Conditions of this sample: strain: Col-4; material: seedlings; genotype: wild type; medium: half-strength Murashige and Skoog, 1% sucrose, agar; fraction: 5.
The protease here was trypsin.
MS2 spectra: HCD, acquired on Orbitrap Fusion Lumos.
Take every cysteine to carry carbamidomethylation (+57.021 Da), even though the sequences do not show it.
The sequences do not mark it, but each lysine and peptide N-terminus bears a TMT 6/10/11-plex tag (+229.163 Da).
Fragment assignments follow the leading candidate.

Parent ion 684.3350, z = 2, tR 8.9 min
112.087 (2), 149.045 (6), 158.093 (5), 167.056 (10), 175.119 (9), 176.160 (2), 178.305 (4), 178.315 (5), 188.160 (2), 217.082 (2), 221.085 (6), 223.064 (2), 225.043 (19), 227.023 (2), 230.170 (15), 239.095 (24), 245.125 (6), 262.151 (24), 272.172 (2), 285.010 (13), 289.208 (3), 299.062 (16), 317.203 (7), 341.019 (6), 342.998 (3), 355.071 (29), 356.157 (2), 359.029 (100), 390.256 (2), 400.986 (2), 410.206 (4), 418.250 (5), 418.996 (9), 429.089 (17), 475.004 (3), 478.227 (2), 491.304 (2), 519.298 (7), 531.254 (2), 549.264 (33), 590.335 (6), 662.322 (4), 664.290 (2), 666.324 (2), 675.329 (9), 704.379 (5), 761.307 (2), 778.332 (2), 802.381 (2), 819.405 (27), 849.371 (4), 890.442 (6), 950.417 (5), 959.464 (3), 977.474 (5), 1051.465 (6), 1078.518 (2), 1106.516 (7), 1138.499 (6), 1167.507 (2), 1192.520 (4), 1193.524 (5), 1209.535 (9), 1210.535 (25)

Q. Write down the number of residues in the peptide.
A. It contains 11 residues.

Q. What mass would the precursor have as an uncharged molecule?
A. Mass (neutral) 1366.655 Da, computed as (m/z − 1.00728) × 2.

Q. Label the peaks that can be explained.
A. y1 = 175.119 | y2 = 262.151 | y4 = 478.227 | y5 = 549.264 | y6 = 664.290 | y7 = 778.332 | y8 = 849.371 | y9 = 950.417 | y10 = 1051.465 | b1 = 317.203 | b2 = 418.250 | b3 = 519.298 | b4 = 590.335 | b5 = 704.379 | b6 = 819.405 | b7 = 890.442 | b8 = 977.474 | b9 = 1106.516 | y1-NH3 = 158.093 | y2-NH3 = 245.125 | y5-H2O = 531.254 | y7-NH3 = 761.307 | b6-NH3 = 802.381 | b8-H2O = 959.464 | a1 = 289.208 | a2 = 390.256 | a3 = 491.304 | a9 = 1078.518 | precursor-H2O++ = 675.329 | immonium R-NH3 = 112.087 | tag ion = 230.170

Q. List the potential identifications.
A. STTANDASESR
Posterior probability: 99%

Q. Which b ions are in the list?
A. b1, b2, b3, b4, b5, b6, b7, b8 and b9.

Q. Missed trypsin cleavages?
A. Missed cleavages: none.

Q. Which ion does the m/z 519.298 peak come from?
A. It is b3 at m/z 519.298: the first 3 residues (STT), charge 1+.

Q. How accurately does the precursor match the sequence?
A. Expected m/z 684.3336; deviation +2.0 ppm.